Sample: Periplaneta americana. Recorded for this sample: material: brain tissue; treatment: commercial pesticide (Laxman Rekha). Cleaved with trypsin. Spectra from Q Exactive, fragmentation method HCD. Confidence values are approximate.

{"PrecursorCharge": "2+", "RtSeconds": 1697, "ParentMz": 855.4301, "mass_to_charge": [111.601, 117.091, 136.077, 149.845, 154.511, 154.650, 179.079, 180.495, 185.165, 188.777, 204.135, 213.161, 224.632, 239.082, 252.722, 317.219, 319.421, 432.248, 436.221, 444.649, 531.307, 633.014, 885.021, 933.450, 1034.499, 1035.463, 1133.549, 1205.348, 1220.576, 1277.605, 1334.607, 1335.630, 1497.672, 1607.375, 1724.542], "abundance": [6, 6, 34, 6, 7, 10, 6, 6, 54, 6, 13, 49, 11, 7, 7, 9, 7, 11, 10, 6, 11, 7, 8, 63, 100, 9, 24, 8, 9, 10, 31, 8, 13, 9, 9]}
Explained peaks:
204.135	y2 +GK
317.219	y3 +L
432.248	y4 +D
531.307	y5 +V
933.450	y9
1034.499	y10 +T
1133.549	y11 +V
1220.576	y12 +S
1277.605	y13 +G
1497.672	y15 +YG
213.161	b2 +IV
185.165	a2
136.077	immonium Y
Top candidate: IVYGGSVTGANC(+57.02)VDLGK, 0.99
PTMs: carbamidomethylation on C12
Elemental formula: C73H120N20O25S
Intensity explained: 68%
Bonds covered: 10 of 16
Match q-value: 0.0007
Organism: Periplaneta americana
Measured neutral mass: 1708.846 Da
Stretches of unproven order: I1-V2, Y3-G4, G9-C12, G16-K17